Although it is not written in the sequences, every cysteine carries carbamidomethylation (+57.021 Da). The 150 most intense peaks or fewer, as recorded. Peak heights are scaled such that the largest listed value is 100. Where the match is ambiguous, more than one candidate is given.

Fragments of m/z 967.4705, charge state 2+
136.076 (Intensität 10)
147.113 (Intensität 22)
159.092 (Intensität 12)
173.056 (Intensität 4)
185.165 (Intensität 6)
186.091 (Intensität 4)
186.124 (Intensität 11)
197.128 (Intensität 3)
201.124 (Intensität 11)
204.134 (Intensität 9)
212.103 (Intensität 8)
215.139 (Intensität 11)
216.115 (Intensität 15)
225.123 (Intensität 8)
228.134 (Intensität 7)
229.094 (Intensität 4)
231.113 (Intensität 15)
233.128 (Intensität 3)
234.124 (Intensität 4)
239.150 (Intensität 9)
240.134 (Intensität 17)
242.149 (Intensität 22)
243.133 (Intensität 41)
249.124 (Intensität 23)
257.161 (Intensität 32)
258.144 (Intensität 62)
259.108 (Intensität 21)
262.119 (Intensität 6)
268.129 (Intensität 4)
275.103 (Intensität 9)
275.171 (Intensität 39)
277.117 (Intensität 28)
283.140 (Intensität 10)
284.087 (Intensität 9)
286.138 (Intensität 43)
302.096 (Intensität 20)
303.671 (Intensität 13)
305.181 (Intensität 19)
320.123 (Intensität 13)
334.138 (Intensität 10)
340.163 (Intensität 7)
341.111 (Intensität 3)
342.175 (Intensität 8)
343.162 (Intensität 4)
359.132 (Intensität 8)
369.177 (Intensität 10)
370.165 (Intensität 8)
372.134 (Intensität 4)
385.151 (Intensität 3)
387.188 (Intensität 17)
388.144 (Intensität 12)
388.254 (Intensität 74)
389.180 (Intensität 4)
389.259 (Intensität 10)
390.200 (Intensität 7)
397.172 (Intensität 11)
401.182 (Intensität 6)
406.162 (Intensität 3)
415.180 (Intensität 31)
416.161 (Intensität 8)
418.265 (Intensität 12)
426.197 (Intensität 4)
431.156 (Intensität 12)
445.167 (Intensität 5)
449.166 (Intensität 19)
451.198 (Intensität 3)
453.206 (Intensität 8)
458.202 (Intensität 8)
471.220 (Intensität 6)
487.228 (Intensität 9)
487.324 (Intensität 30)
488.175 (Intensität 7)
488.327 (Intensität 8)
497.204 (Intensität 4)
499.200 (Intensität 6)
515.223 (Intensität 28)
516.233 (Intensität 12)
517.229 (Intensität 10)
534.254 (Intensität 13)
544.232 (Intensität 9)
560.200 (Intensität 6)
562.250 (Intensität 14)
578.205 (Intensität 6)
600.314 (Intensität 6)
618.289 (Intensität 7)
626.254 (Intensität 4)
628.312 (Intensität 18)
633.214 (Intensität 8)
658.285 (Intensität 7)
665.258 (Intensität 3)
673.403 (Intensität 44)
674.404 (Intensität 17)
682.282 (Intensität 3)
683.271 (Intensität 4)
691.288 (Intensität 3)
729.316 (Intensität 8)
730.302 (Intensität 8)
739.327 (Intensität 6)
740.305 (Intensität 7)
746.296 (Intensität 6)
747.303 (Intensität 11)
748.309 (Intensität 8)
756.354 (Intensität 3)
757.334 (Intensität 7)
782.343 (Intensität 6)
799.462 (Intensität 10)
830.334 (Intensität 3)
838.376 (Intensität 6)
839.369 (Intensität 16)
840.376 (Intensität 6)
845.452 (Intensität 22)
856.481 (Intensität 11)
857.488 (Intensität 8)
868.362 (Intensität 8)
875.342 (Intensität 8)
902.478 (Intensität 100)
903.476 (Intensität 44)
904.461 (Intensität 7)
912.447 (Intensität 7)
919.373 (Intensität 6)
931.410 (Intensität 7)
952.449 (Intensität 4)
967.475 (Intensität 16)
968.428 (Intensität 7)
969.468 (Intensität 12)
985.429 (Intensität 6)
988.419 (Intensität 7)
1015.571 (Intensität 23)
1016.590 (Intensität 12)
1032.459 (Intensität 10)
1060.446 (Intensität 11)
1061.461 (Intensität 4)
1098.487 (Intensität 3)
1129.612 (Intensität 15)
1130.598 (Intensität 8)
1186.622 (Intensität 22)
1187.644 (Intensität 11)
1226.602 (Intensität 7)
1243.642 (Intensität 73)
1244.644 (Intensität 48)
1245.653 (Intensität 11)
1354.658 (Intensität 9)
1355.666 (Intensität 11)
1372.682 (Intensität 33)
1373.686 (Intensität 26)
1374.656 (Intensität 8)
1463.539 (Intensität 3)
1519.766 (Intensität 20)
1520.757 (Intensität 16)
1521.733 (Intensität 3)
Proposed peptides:
  GDIEFEGGNIGGDWVIQK, very strong, 99%
Modified residues: none | Molecular formula: C86H128N22O29 | Theoretical neutral mass: 1932.9218 Da | Backbone bonds with an ion: 15 of 17 | Protein match: Glutamate--tRNA ligase (gltX, Q8DVX9)
Explained peaks:
| m/z | ion |
|---|---|
| 147.113 | y1 |
| 159.092 | Imm-W |
| 173.056 | b2 |
| 215.139 | int. IE-CO |
| 225.123 | int. IE-H2O |
| 228.134 | int. NI |
| 229.094 | int. GGN |
| 242.149 | int. IQ |
| 243.133 | int. IE |
| 249.124 | int. EF-CO |
| 257.161 | y2-H2O |
| 258.144 | a3 |
| 259.108 | int. EF-H2O |
| 268.129 | b3-H2O |
| 275.171 | y2 |
| 277.117 | int. EF |
| 286.138 | b3 |
| 334.138 | int. FEG |
| 342.175 | int. GGNI |
| 343.162 | int. IGGD |
| 359.132 | int. GDW |
| 387.188 | a4 |
| 388.254 | y3 |
| 389.259 | y3 M+1 |
| 390.200 | int. IEF |
| 397.172 | b4-H2O |
| 401.182 | int. DWV |
| 406.162 | int. EFE |
| 415.180 | b4 |
| 458.202 | int. GDWV |
| 487.324 | y4 |
| 488.327 | y4 M+1 |
| 534.254 | a5 |
| 544.232 | b5-H2O |
| 562.250 | b5 |
| 673.403 | y5 |
| 674.404 | y5 M+1 |
| 691.288 | b6 |
| 730.302 | b7-H2O |
| 845.452 | y7 |
| 902.478 | y8 |
| 903.476 | y8 M+1 |
| 919.373 | b9 |
| 1032.459 | b10 |
| 1129.612 | y10 |
| 1186.622 | y11 |
| 1226.602 | y12-NH3 |
| 1243.642 | y12 |
| 1244.644 | y12 M+1 |
| 1245.653 | y12 M+2 |
| 1354.658 | y13-H2O |
| 1355.666 | y13-NH3 |
| 1372.682 | y13 |
| 1373.686 | y13 M+1 |
| 1519.766 | y14 |
| 1520.757 | y14 M+1 |

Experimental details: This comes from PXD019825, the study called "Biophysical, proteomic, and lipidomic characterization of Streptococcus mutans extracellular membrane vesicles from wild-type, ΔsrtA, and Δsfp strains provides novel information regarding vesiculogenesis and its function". Species sampled: Streptococcus mutans serotype C. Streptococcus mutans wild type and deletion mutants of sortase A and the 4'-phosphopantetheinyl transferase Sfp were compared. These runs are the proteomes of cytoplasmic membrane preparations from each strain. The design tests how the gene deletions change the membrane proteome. Conditions of this sample: material: cytoplasmic membrane; medium: Terleckyj defined medium; genotype: wild type. The protease used was trypsin. Spectra from Q Exactive HF.